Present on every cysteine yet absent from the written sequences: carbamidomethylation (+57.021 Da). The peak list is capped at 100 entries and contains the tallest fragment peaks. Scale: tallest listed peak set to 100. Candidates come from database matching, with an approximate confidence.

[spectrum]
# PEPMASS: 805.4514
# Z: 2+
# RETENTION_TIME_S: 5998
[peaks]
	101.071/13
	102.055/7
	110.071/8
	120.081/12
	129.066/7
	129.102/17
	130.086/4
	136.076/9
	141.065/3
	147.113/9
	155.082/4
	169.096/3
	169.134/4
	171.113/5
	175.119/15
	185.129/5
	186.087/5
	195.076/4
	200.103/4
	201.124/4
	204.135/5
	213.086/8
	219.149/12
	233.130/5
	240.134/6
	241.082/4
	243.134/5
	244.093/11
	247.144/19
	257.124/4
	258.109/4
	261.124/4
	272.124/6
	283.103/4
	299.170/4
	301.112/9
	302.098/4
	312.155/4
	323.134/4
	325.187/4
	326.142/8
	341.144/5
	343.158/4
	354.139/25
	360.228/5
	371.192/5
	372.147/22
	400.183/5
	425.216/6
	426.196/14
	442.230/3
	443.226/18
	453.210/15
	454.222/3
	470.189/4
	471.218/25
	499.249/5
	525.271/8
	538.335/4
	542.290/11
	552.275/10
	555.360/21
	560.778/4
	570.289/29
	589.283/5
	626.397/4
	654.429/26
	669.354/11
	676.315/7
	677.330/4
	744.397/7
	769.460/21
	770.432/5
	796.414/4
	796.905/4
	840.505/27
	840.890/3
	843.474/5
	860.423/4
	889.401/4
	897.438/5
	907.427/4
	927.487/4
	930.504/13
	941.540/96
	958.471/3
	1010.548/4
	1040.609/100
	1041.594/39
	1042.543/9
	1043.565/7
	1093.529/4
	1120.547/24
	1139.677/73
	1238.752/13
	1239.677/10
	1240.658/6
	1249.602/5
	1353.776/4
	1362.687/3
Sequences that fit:
- AGAGDVVVTADVPLAVR	99%
PTMs: none
Mass error: +2.9 ppm
Explained intensity: 57%
Bond coverage: 11 of 16
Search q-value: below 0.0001
Order not fixed by the main ion series: A1-G2, T9-A10, P13-V16
Peak assignments:
* 101.071 = a2
* 129.066 = b2
* 171.113 = internal-AV
* 175.119 = y1
* 185.129 = internal-LA
* 186.087 = internal-GAG
* 200.103 = b3
* 201.124 = internal-VT
* 244.093 = internal-AGD
* 257.124 = b4
* 272.124 = internal-GDV
* 301.112 = internal-GAGD
* 312.155 = internal-DVP
* 343.158 = internal-AGDV
* 354.139 = b5-H2O
* 371.192 = internal-GDVV
* 372.147 = b5
* 443.226 = a6
* 453.210 = b6-H2O
* 471.218 = b6
* 538.335 = y5-NH3
* 542.290 = a7
* 552.275 = b7-H2O
* 555.360 = y5
* 570.289 = b7
* 654.429 = y6
* 669.354 = b8
* 769.460 = y7
* 941.540 = y9
* 1040.609 = y10
* 1139.677 = y11
* 1238.752 = y12
* 1353.776 = y13
Looks chimeric with: VFLEPYALSPDTEK, 2+, precursor 804.91. Ions: y1 147.113, b2 247.144, b3 360.228, y5 589.283, y6 676.315, y10 1120.547

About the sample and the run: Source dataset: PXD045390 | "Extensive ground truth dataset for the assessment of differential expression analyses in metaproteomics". The peptides come from proteins digested with trypsin. Peptides were fragmented with HCD and the spectra were recorded on Orbitrap Exploris 480.